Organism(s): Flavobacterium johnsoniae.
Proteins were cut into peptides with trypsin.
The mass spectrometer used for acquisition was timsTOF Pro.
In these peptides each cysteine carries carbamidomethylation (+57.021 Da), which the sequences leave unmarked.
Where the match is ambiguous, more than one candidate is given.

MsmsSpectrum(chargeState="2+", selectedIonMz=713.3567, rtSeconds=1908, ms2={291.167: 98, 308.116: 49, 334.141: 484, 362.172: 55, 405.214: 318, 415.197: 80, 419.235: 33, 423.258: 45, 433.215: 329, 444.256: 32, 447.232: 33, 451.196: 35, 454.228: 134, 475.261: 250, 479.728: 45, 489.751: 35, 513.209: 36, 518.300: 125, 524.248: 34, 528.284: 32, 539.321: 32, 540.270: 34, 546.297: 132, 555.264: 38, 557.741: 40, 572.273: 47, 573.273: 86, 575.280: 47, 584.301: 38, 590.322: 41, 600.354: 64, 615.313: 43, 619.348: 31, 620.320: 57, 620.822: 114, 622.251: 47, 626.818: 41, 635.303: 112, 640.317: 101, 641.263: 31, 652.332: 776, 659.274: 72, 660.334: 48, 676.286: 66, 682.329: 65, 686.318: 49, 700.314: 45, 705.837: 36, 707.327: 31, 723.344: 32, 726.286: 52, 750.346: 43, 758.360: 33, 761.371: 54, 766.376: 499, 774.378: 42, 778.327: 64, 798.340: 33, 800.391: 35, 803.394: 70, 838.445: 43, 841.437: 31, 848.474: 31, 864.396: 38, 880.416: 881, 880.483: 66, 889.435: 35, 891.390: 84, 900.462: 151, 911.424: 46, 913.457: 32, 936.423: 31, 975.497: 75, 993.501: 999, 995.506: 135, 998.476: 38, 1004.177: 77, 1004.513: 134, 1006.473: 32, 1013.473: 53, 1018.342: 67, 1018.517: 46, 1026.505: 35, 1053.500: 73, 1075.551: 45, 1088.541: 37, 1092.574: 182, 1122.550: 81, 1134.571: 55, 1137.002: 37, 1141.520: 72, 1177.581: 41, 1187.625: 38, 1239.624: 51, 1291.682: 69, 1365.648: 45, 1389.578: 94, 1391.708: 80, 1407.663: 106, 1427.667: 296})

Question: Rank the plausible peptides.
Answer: ADFVLNNPTYSGK (99%)

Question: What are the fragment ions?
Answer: 291.167 y3; 334.141 b3; 362.172 internal-DFV; 405.214 a4; 415.197 b4-H2O; 433.215 b4; 454.228 y4; 518.300 a5; 528.284 b5-H2O; 546.297 b5; 620.320 y11++; 635.303 y6-NH3; 652.332 y6; 660.334 b6; 766.376 y7; 774.378 b7; 880.416 y8; 975.497 y9-H2O; 993.501 y9; 1075.551 y10-NH3; 1092.574 y10; 1239.624 y11

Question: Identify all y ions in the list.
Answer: y3, y4, y6, y7, y8, y9, y10 and y11.